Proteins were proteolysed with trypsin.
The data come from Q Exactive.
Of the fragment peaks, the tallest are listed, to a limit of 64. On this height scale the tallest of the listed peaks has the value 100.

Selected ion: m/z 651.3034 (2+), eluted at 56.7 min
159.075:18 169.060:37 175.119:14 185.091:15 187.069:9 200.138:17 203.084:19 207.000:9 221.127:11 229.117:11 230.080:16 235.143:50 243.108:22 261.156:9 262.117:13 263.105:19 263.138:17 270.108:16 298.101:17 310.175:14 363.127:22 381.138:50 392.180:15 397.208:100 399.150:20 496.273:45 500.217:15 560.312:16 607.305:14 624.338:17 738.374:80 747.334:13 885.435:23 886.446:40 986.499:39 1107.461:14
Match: EGETFNQVSYK
ID confidence: 99%
Modified residues: none | Formula: C57H84N14O21 | Precursor mass error: -1.0 ppm | Explained intensity: 53% | Bond coverage: 8 of 10 | Order not fixed by the main ion series: E1-G2, Y10-K11
Explained peaks:
159.075 18 a2
169.060 37 b2-H2O
175.119 14 ?
185.091 15 ?
187.069 9 b2
200.138 17 ?
203.084 19 ?
207.000 9 ?
221.127 11 ?
229.117 11 ?
230.080 16 ?
235.143 50 ?
243.108 22 NQ internal
261.156 9 ?
262.117 13 FN internal
263.105 19 ?
263.138 17 ?
270.108 16 ?
298.101 17 b3-H2O
310.175 14 y2
363.127 22 ?
381.138 50 ?
392.180 15 ?
397.208 100 y3
399.150 20 b4-H2O
496.273 45 y4
500.217 15 ?
560.312 16 ?
607.305 14 y5-NH3
624.338 17 y5
738.374 80 y6
747.334 13 ?
885.435 23 y7
886.446 40 ?
986.499 39 y8
1107.461 14 ?